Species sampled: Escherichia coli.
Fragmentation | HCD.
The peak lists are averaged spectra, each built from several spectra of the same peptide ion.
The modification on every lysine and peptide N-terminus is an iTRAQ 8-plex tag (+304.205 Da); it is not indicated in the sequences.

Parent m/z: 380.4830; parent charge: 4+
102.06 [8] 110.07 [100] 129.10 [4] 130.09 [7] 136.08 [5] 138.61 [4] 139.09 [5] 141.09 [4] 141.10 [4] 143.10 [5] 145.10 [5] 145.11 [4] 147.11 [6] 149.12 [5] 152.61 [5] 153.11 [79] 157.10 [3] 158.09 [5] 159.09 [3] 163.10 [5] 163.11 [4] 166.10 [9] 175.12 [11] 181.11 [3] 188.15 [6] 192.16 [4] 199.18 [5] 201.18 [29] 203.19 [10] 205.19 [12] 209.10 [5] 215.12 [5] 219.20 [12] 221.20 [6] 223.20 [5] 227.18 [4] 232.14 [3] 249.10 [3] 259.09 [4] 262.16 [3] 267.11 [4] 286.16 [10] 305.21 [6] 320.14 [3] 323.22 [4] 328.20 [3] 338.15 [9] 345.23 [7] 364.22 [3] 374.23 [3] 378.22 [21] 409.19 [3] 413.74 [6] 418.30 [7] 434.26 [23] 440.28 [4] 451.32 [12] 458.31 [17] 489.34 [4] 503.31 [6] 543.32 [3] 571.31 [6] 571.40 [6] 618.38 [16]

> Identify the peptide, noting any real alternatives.
LAEHALEK (confidence 99%)

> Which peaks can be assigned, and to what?
- 110.07: H immonium
- 378.22: b4 2+
- 618.38: b3
- 451.32: y1
- 338.15: internal-AEH
- 102.06: E immonium
- 418.30: b1
- 413.74: b5 2+
- 305.21: cleaved tag
- 489.34: b2
- 409.19: internal-AEHA
- 374.23: y4-NH3 2+
- 320.14: internal-AEH-H2O

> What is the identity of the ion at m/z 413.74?
mz=413.74; ion=b5 2+; description=the first 5 residues (LAEHA), charge 2+